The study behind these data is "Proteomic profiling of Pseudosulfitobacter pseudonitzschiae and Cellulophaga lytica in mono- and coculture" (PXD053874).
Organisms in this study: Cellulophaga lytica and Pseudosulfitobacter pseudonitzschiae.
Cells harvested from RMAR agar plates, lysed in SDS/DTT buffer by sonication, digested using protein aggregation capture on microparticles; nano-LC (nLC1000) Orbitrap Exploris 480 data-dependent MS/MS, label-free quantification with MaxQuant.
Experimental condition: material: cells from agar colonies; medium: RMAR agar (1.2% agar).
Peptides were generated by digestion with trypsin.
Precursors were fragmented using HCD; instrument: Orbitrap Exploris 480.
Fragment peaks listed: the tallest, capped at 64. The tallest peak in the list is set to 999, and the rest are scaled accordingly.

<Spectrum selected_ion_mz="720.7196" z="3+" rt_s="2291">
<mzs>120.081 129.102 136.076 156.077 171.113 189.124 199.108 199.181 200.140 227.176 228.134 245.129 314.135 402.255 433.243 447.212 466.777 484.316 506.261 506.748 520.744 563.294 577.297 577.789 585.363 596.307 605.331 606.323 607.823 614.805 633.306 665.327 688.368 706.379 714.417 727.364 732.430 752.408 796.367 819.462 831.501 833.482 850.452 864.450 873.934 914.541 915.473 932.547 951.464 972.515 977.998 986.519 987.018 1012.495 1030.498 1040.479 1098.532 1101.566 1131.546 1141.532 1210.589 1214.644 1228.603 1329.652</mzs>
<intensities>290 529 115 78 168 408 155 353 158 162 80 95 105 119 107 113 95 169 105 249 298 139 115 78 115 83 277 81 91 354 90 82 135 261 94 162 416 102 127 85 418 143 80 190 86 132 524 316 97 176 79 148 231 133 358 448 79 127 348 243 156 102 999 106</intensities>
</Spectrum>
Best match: LIKETFVTPTDYRYPFLG [confident]
Modifications: none | Elemental formula: C104H154N22O28 | Monoisotopic mass: 2159.1303 Da | Precursor error: +3.1 ppm | Matched intensity: 64% | Protein match: L-glutamate gamma-semialdehyde dehydrogenase (Celly_0635, F0RB68) | Taxon: Cellulophaga lytica | Precursor neutral mass: 2159.137 Da | Order taken from the database: K3-E4, P15-F16, L17-G18
Explained peaks:
- 120.081: immonium F
- 136.076: immonium Y
- 171.113: y2-18
- 189.124: y2
- 199.108: internal TP
- 199.181: a2
- 227.176: b2
- 245.129: internal PF
- 314.135: internal PTD
- 433.243: y4
- 466.777: b8^2
- 484.316: b4
- 506.261: internal KETF
- 506.748: y8-18^2
- 585.363: b5
- 596.307: y5
- 614.805: y10^2
- 665.327: y11^2
- 714.417: b6-18
- 732.430: b6
- 752.408: y6
- 796.367: internal PTDYRY
- 831.501: b7
- 864.450: b14^2
- 914.541: b8-18
- 915.473: y7
- 932.547: b8
- 977.998: b16-17^2
- 986.519: b16^2
- 987.018: b16^2 isotope
- 1012.495: y8-18
- 1030.498: y8
- 1131.546: y9
- 1210.589: y10-18
- 1228.603: y10
- 1329.652: y11